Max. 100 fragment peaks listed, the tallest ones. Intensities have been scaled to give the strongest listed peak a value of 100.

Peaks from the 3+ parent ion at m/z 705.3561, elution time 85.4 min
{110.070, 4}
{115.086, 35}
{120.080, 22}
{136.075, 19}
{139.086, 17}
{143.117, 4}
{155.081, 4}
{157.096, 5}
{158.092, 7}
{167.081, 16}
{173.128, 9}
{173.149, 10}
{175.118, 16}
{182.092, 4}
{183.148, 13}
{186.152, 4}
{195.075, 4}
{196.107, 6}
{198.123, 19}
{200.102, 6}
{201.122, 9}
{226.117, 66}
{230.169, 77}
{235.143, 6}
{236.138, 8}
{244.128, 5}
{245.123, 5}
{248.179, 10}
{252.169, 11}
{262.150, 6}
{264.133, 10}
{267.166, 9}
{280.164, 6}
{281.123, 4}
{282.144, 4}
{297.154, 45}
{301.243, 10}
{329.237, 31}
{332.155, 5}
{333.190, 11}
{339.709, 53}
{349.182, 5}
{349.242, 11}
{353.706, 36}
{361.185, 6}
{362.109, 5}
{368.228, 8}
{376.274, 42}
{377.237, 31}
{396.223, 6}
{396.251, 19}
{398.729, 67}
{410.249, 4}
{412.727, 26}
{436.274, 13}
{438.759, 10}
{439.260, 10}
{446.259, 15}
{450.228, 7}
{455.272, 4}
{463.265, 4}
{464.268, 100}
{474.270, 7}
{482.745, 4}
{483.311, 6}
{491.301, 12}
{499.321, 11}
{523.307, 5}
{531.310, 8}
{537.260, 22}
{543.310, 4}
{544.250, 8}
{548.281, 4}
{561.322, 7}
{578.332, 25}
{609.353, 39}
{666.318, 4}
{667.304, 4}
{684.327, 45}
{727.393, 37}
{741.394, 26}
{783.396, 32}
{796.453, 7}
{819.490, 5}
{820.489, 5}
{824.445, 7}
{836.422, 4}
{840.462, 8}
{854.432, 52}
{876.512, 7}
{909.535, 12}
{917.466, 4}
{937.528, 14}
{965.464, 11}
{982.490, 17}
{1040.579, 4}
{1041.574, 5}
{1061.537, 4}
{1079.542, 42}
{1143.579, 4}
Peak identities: 120.080 [immonium F]; 158.092 [y1-NH3+]; 175.118 [y1+]; 230.169 [tag ion]; 245.123 [y2-NH3+]; 262.150 [y2+]; 264.133 [internal-SPP-H2O]; 282.144 [internal-SPP]; 297.154 [internal-PQA]; 332.155 [y3-NH3+]; 349.182 [y3+]; 349.242 [a1+]; 362.109 [internal-PPS(+79.97)]; 377.237 [b1+]; 396.223 [internal-PQAV]; 436.274 [a2+]; 446.259 [b2-H2O+]; 450.228 [y4+]; 464.268 [b2+]; 482.745 [y9-H2O++]; 537.260 [y5+]; 543.310 [b3-H2O+]; 561.322 [b3+]; 666.318 [y6-H2O+]; 667.304 [y6-NH3+]; 684.327 [y6+]; 727.393 [b5-H3PO4+]; 783.396 [y7+]; 824.445 [b6-H3PO4+]; 836.422 [y8-H2O+]; 854.432 [y8+]; 937.528 [b7-H3PO4+]; 965.464 [y9-NH3+]; 982.490 [y9+]; 1061.537 [y10-H2O+]; 1079.542 [y10+]
Candidate: (+229.16)-FSPPS(+79.97)PLPQAVFSTSSR - near certain
Molecular formula: C90[13C]4H146N22[15N]O30P
Calculated mass: 2113.0448 Da
Mass error: +0.8 ppm
Backbone bonds with an ion: 13 of 16
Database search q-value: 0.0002
Species: Homo sapiens
Order not fixed by the main ion series: P4-L7

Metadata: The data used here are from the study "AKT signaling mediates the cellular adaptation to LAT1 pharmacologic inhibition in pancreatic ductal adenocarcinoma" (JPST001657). Sample organism: Homo sapiens. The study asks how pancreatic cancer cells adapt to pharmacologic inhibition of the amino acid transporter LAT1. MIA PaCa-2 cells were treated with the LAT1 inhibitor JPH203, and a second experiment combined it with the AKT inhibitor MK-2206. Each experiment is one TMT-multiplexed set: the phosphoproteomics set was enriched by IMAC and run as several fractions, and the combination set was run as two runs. The protease here was trypsin. The measurements were made on Q Exactive.